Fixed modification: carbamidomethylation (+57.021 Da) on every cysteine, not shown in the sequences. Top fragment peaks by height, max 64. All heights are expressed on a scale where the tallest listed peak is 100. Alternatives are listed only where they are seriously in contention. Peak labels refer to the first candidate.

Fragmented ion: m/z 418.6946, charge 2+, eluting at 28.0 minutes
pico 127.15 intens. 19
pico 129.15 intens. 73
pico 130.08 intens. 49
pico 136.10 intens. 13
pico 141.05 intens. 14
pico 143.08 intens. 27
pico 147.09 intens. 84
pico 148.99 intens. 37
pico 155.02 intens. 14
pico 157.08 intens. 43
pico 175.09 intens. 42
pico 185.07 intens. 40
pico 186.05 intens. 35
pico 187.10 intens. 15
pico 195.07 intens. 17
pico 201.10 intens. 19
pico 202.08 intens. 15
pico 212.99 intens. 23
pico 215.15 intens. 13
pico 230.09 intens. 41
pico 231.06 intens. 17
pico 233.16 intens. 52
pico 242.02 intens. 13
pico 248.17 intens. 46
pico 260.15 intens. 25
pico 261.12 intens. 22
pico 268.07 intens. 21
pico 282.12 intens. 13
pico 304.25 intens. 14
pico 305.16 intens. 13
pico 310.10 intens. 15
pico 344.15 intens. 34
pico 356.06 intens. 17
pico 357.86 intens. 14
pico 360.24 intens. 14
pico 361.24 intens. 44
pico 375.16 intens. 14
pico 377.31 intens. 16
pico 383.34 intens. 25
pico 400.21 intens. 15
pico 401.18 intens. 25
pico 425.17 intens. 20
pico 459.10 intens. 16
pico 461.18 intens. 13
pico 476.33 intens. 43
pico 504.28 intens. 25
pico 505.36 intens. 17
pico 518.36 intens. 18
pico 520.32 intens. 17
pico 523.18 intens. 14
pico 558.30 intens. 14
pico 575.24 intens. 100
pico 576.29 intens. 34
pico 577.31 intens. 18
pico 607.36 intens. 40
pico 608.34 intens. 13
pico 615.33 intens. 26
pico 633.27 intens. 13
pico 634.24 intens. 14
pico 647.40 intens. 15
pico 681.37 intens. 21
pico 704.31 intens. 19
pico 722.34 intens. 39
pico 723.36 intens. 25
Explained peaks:
* 129.15 = y1-H2O
* 147.09 = y1
* 212.99 = b2-NH3
* 230.09 = b2
* 248.17 = y2
* 304.25 = y5 2+
* 344.15 = b3-NH3
* 361.24 = y3 or b3
* 459.10 = b4-NH3
* 476.33 = y4
* 607.36 = y5
* 608.34 = y5 M+1
* 704.31 = y6-NH3
Best candidate: DNMDLTK (uncertain) or NDMDITK (outside chance)
Different peptides fit this precursor.

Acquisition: Organism: Homo sapiens. Conditions of this sample: strain: HEK293T; material: cells; treatment: biotin; extract: streptavidin pull-down of biotinylated proteins. Proteolysis: trypsin. Which instrument and fragmentation? Orbitrap Fusion and HCD. The fragment scans are low resolution (about ±0.5 m/z).